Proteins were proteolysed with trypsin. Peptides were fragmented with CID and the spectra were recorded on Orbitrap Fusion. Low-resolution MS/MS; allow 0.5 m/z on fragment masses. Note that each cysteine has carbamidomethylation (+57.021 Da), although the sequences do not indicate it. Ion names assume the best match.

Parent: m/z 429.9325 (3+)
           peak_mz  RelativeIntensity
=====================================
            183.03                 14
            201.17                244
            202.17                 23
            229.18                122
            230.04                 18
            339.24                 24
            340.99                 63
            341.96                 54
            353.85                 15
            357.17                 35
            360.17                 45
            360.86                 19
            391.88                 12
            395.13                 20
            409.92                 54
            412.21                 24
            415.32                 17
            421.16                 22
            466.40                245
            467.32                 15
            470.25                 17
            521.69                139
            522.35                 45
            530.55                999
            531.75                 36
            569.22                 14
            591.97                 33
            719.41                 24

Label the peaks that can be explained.
y6 (719.41), y6(2+) (360.17), y7(2+) (409.92), y8(2+) (466.40), y9(2+) (530.55), b2 (229.18), b3 (357.17), b3-H2O (339.24), a2 or y2-NH3 (201.17), y9-NH3(2+) or y9-H2O(2+) (521.69)

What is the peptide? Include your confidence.
DIQLVPYKIAK, high

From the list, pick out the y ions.
y6, y7, y8 and y9.

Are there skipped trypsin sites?
1, located after K8.

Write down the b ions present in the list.
b2 and b3.

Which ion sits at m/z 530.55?
The peak at m/z 530.55 is the ion y9(2+), which here means the last 9 residues (QLVPYKIAK), charge 2+.